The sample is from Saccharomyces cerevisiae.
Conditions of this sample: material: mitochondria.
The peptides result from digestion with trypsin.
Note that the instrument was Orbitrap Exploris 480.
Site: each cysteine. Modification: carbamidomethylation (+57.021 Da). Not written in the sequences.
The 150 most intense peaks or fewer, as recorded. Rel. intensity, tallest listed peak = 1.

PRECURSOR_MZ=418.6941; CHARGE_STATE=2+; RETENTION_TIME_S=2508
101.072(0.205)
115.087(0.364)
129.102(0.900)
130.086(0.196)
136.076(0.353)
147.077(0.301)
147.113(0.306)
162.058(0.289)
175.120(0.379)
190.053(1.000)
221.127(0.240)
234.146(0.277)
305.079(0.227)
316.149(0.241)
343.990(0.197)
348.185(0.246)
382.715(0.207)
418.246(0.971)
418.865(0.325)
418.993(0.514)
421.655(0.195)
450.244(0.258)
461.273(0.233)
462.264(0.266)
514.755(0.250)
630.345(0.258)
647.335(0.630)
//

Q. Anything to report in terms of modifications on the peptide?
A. Yep: acetylation on the N-terminus and oxidation on M1.

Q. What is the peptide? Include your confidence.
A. (ac)-M(ox)DALNSK
How sure: 99%
Other candidates: none

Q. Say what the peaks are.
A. y1 147.113, y2 234.146, y3 348.185, y4 461.273, y6 647.335, b1 190.053, b2 305.079, y1-H2O 129.102, y1-NH3 130.086, a1 162.058

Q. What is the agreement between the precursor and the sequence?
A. Error -1.1 ppm vs. calculated m/z 418.6946.

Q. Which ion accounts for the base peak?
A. Peak at m/z 190.053, assigned b1: the first residue (M), charge 1+.

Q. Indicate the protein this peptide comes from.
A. Mitochondrial import inner membrane translocase subunit TIM9 (TIM9, O74700), residues 1 to 7.

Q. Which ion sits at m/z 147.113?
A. Peak at m/z 147.113, assigned y1: the last residue (K), charge 1+.